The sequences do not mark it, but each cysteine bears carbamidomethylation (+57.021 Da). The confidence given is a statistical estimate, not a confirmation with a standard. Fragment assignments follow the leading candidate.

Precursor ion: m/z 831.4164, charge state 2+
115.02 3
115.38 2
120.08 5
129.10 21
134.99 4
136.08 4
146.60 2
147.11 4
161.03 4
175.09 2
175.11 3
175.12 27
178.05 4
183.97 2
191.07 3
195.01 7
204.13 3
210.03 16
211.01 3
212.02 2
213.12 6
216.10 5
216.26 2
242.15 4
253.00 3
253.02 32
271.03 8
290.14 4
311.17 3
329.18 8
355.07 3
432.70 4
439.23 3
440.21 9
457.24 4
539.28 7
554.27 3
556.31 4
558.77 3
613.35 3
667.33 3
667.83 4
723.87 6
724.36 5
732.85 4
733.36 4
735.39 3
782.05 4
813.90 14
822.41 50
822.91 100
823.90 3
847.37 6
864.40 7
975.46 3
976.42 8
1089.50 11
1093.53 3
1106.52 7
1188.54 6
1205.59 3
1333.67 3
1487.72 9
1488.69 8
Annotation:
y1: 175.12
b2: 216.10
int LQ: 242.15
y2: 290.14
b3-H2O: 311.17
b3: 329.18
y7 2+: 432.70
b4-H2O: 439.23
b4-NH3: 440.21
b4: 457.24
b5-NH3: 539.28
b5: 556.31
y11 2+: 667.33
y11 2+ iso1: 667.83
y12 2+: 723.87
precursor-H2O 2+: 822.41
precursor-NH3 2+: 822.91
y7-NH3: 847.37
y7: 864.40
y8-NH3: 976.42
y9-NH3: 1089.50
y9: 1106.52
y10: 1205.59
y11: 1333.67
b13: 1487.72
Suggested sequence: QSLQVIESAMERDR - very strong, 99%
Modified residues: none | Formula: C67H116N22O25S | Precursor error: -1.2 ppm | Cleavages seen: 7 of 13 | Observed mass: 1660.818 Da | Order not shown by the fragments: Q1-S2, I6-E7, S8-R12

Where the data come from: Organisms in this study: Homo sapiens and Mus musculus. The protease used was trypsin. Analysis was carried out on Q Exactive.